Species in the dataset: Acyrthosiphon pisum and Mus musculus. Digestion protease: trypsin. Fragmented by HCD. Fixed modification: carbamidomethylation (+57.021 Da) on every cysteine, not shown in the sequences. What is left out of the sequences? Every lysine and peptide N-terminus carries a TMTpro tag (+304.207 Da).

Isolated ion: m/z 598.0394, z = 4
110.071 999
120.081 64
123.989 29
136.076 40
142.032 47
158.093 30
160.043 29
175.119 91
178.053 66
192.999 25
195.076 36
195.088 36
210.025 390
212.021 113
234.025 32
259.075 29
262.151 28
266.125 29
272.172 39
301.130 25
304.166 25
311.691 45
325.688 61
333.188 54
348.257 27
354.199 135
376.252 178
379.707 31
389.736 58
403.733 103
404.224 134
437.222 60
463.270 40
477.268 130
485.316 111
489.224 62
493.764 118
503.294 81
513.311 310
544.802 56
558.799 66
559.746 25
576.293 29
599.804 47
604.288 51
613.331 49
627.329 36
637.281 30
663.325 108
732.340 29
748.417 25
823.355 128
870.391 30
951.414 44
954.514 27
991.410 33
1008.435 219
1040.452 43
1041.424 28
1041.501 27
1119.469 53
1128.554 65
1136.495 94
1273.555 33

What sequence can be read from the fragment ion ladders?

The precursor sits at m/z 598.0394 with charge 4+, so the neutral mass is 2388.128 Da.

y ladder, read from the C-terminal end, beginning with water plus a proton (19.018):
y1 175.119: +156.101 = R
y2 262.151: +87.032 = S
y3 333.188: +71.037 = A
y4 404.224: +71.036 = A
y5 503.294: +99.070 = V
y6 663.325: +160.031 = C(+57.02)
y7 823.355: +160.030 = C(+57.02)
y8 951.414: +128.059 = Q
y9 1008.435: +57.021 = G
y10 1136.495: +128.060 = Q
y11 1273.555: +137.060 = H
Step from the final y ion to the whole peptide (MH+): 1115.58 = an unassigned stretch

b series, read from the N-terminus, starting from a proton (1.007):
b1 376.252: +375.245 = A with the terminal +304.21
b2 513.311: +137.059 = H

The complement of y 1273.555 lies 603.28 from b 513.311: an unassigned stretch

Together the steps give AH{603.28}HQGQCCVAASR, with each open stretch written as its mass.

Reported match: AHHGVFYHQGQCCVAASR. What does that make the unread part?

HGVFY accounts for the 603.28 gap (calc. 603.281).
Its calculated mass is 2388.129 Da, and the precursor gives 2388.128.

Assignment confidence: near certain
Annotation: 110.07 (imm H), 120.08 (imm F), 136.08 (imm Y), 158.09 (y1-NH3), 175.12 (y1), 195.09 (internal-HG), 262.15 (y2), 266.13 (internal-HQ), 301.13 (internal-YH), 304.17 (internal-GVF), 325.69 (b3++), 333.19 (y3), 348.26 (a1), 354.20 (b4++), 376.25 (b1), 403.73 (b5++), 404.22 (y4), 477.27 (b6++), 485.32 (a2), 503.29 (y5), 513.31 (b2), 558.80 (b7++), 559.75 (y10-H2O++), 627.33 (b8++), 637.28 (y11++), 663.33 (y6), 823.36 (y7), 870.39 (y15++), 951.41 (y8), 991.41 (y9-NH3), 1008.44 (y9), 1119.47 (y10-NH3), 1136.50 (y10), 1273.56 (y11)